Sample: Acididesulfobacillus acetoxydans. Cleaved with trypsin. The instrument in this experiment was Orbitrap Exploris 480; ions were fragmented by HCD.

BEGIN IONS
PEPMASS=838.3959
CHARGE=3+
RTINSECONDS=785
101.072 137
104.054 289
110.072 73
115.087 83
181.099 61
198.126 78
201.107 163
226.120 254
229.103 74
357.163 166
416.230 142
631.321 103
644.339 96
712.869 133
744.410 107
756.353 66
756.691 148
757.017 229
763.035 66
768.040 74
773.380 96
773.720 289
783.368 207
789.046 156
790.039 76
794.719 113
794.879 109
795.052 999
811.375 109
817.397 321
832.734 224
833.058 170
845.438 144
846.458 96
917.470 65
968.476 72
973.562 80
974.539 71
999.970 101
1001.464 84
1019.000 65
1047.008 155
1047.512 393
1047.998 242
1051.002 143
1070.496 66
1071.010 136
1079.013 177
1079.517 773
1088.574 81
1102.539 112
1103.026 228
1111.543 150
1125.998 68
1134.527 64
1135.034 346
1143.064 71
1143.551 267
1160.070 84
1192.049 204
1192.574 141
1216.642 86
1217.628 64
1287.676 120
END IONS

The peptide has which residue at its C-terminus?
Arginine, written R.

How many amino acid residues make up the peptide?
The peptide is 22 residues long.

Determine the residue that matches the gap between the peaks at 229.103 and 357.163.
Observed difference: 128.060. Matching residue: glutamine (Q). Residue mass: 128.059.

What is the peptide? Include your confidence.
{"MPQGTTYM(+15.99)YHAQDKTLNTPGSR": "secure, 98%"}

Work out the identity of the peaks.
101.07 -> imm(Q); 104.05 -> imm(M); 110.07 -> imm(H); 201.11 -> a_2; 229.10 -> b_2; 357.16 -> b_3; 416.23 -> y_4; 631.32 -> y_6; 644.34 -> y_12^2; 712.87 -> y_13^2; 744.41 -> y_7; 794.72 -> y_21^3; 832.73 -> prec-NH3^3; 845.44 -> y_8; 973.56 -> y_9; 999.97 -> y_17^2; 1047.01 -> y_19-CH4SO^2; 1070.50 -> y_19-NH3^2; 1079.01 -> y_19^2; 1088.57 -> y_10; 1134.53 -> y_20-NH3^2; 1143.06 -> y_20^2; 1216.64 -> y_11; 1287.68 -> y_12